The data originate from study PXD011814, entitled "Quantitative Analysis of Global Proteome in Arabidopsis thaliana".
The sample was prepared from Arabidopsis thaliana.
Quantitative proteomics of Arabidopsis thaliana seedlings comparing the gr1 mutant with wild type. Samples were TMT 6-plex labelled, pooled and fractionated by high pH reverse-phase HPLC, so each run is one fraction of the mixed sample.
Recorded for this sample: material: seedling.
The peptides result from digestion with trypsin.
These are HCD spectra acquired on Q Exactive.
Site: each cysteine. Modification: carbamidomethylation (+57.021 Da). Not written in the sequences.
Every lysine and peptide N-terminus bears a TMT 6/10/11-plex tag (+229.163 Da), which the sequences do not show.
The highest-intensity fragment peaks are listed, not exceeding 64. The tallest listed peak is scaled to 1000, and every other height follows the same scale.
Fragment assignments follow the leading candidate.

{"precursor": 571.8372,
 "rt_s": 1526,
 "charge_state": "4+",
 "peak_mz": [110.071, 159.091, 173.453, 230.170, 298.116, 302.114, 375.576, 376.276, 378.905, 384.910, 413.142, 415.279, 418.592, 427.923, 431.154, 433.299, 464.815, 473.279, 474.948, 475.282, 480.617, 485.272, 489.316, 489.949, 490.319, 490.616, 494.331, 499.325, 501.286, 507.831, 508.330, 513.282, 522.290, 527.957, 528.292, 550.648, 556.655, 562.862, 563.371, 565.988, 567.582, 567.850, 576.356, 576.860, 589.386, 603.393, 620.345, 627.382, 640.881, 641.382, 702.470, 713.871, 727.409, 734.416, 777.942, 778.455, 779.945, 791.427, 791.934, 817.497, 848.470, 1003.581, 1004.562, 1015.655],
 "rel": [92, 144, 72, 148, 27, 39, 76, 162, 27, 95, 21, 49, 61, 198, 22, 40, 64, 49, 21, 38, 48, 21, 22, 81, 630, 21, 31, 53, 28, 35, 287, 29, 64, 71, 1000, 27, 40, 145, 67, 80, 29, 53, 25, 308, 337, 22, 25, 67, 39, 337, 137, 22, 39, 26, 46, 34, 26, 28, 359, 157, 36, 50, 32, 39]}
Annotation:
m/z 376.276: y1
m/z 490.319: y2
m/z 589.386: y3
m/z 702.470: y4
m/z 817.497: y5
m/z 1003.581: y6
m/z 415.279: b3++
m/z 464.815: b4++
m/z 1015.655: b5
m/z 508.330: b5++
m/z 576.860: b6++
m/z 384.910: b6+++
m/z 641.382: b7++
m/z 427.923: b7+++
m/z 734.416: b8++
m/z 489.949: b8+++
m/z 791.934: b9++
m/z 528.292: b9+++
m/z 848.470: b10++
m/z 565.988: b10+++
m/z 499.325: b5-H2O++
m/z 567.850: b6-H2O++
m/z 567.582: prec-NH3++++
m/z 302.114: int. WD
m/z 413.142: int. EWD-H2O
m/z 431.154: int. EWD
m/z 110.071: Imm-H
m/z 159.091: Imm-W
m/z 230.170: intact tag
Possible identities: {"IKEVSHEWDLVNK": 0.99}
Chemical formula: C96[13C]12H173N22[15N]3O28
Bond coverage: 10 of 12
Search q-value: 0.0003